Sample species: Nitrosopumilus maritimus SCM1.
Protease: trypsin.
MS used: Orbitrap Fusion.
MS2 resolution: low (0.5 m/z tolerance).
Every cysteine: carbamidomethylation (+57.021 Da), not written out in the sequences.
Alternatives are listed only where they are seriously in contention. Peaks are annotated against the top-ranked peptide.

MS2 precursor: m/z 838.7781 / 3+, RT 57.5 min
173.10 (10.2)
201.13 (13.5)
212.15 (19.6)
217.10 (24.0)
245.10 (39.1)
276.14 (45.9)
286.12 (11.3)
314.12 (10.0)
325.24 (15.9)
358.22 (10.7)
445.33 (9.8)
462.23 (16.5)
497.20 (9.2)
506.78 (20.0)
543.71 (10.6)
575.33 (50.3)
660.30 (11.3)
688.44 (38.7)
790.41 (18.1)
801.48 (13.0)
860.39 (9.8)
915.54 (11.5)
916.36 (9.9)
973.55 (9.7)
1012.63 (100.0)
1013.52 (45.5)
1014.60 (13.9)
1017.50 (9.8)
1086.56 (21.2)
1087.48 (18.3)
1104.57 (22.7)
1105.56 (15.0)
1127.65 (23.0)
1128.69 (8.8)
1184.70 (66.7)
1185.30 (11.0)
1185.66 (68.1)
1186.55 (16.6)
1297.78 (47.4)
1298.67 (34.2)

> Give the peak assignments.
y_2 (276.14), y_4 (462.23), y_5 (575.33), y_6 (688.44), y_7 (801.48), y_8 (915.54), y_9 (1012.63), y_9++ (506.78), y_10 (1127.65), y_11 (1184.70), y_12 (1297.78), b_2 (245.10), b_3 (358.22), b_4 (445.33), b_7 (790.41), b_9 (1017.50), b_10 (1104.57), b_10-H2O (1086.56), a_2 (217.10), y_9 isotope (1013.52), b_10-H2O isotope (1087.48), b_10 isotope (1105.56), y_10 isotope (1128.69), y_12 isotope (1298.67)

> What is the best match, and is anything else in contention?
MLISTDELNSILGDPNLILADTR - confident, 99%

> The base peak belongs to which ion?
The peak at m/z 1012.63 belongs to y_9, i.e. the last 9 residues (PNLILADTR), charge 1+.

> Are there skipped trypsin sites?
Zero.

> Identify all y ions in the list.
y2, y4, y5, y6, y7, y8, y9, y10, y11 and y12.

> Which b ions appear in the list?
b2, b3, b4, b7, b9 and b10.